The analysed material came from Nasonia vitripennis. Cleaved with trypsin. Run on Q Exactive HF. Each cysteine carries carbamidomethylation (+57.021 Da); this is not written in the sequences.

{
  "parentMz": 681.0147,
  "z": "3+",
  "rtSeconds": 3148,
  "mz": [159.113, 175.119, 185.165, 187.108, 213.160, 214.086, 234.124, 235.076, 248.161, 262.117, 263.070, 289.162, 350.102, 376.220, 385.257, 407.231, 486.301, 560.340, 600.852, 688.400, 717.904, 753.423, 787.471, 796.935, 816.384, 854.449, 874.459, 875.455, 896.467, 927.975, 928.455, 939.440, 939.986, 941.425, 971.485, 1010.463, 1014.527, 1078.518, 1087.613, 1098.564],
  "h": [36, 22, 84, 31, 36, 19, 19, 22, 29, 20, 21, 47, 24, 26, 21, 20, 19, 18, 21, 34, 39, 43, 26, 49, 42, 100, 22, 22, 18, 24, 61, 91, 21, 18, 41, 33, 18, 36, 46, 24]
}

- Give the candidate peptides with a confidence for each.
  VSM(+15.99)DSASFLGDKVQAIQTK (high)

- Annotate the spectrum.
  159.113	a2
187.108	b2
235.076	int. SM(+15.99)
248.161	y2
263.070	int. M(+15.99)D
350.102	int. SM(+15.99)D
376.220	y3
560.340	y5
600.852	y11²⁺
688.400	y6
717.904	y13²⁺
753.423	y14²⁺
787.471	y7
796.935	y15²⁺
854.449	y16²⁺
927.975	y17²⁺
971.485	y18²⁺
1087.613	y10

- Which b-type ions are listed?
  b2.

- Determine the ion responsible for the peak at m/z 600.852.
  The ion at m/z 600.852 is y11²⁺, corresponding to the last 11 residues (LGDKVQAIQTK), charge 2+.

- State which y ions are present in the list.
  y2, y3, y5, y6, y7, y10, y11, y13, y14, y15, y16, y17 and y18.